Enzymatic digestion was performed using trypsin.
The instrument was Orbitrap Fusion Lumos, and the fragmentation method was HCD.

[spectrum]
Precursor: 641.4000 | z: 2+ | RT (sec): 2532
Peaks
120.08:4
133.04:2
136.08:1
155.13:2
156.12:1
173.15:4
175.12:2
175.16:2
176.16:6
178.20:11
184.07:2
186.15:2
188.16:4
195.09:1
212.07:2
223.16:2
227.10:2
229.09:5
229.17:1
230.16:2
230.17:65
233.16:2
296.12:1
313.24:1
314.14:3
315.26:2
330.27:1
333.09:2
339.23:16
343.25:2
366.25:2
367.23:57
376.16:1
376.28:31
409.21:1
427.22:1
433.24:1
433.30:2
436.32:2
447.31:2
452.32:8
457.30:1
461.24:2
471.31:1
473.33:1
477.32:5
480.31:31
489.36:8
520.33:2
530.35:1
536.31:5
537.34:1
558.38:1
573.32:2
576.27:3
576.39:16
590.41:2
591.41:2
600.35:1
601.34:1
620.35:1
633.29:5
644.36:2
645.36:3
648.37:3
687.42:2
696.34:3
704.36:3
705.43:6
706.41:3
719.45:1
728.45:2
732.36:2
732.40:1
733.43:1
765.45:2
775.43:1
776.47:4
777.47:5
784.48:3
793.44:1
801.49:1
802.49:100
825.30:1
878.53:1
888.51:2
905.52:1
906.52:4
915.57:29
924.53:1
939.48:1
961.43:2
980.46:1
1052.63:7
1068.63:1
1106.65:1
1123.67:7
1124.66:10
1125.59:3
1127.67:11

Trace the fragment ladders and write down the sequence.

Neutral mass 1280.785 Da (precursor m/z 641.4000, 2+).

y ladder, read from the C-terminal end, beginning with water plus a proton (19.018):
y1 376.28: +357.26 = K(+229.16)
y2 489.36: +113.08 = L/I
y3 576.39: +87.03 = S
y4 705.43: +129.04 = E
y5 802.49: +97.06 = P
y6 915.57: +113.08 = L/I
Final y -> MH+: 366.22 = H with the terminal +229.16

Take a proton (1.007) as the start and read the b series from the N-terminus:
b1 367.23: +366.22 = H with the terminal +229.16
b2 480.31: +113.08 = L/I
b4 706.41: +226.10 = a gap that could be E + P
b5 793.44: +87.03 = S
MH+ less water exceeds the last b ion by 470.34, corresponding to a gap that could be K(+229.16) + L/I

Calculated mass 1280.786 Da; matched peptide [+229.1629]-HLPESLK[+229.1629]. The ladders do not distinguish L from I.

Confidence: 99%
Ions assigned: 376.28 is y1, 489.36 is y2, 576.39 is y3, 705.43 is y4, 802.49 is y5, 915.57 is y6, 367.23 is b1, 480.31 is b2, 706.41 is b4, 793.44 is b5, 558.38 is y3-H2O, 687.42 is y4-H2O, 784.48 is y5-H2O, 775.43 is b5-H2O, 888.51 is b6-H2O, 339.23 is a1, 452.32 is a2, 765.45 is a5, 227.10 is internal PE, 296.12 is internal PES-H2O, 314.14 is internal PES, 427.22 is internal LPES, 230.17 is tag ion